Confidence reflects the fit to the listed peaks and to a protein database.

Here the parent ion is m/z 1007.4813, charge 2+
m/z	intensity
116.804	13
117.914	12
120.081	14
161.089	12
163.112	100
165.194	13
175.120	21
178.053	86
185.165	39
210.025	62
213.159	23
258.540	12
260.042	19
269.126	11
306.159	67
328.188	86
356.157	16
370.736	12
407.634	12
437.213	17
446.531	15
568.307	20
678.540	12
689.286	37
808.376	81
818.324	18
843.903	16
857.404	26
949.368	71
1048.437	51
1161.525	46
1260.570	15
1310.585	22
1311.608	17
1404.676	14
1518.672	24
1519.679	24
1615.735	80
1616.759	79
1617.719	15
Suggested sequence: VLDAPGGGSVLVMEHMDMR (0.99)
Modifications: none
Formula: C84H140N24O27S3
Mass error: -0.1 ppm
Bonds covered: 12 of 18
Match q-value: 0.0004
From protein: Ketosamine-3-kinase (FN3KRP, Q9HA64)
Residues: 76-94
Fragment annotation:
- 175.120: y1
- 306.159: y2
- 689.286: y5
- 818.324: y6
- 949.368: y7
- 1048.437: y8
- 1161.525: y9
- 1260.570: y10
- 1518.672: y14
- 1615.735: y15
- 808.376: y15++
- 843.903: y16++
- 213.159: b2
- 328.188: b3
- 185.165: a2
- 269.126: int. PGGG
- 356.157: int. PGGGS
- 1519.679: y14 iso1

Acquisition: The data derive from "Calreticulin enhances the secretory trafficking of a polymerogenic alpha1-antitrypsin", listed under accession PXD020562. Source species: Homo sapiens. Recorded for this sample: strain: Huh7.5; material: hepatoma cells; treatment: transfected with eYFP-ATZ; extract: GFP-Trap pull-down of eYFP-ATZ. The protein sample was treated with trypsin for digestion. Fragmentation | HCD.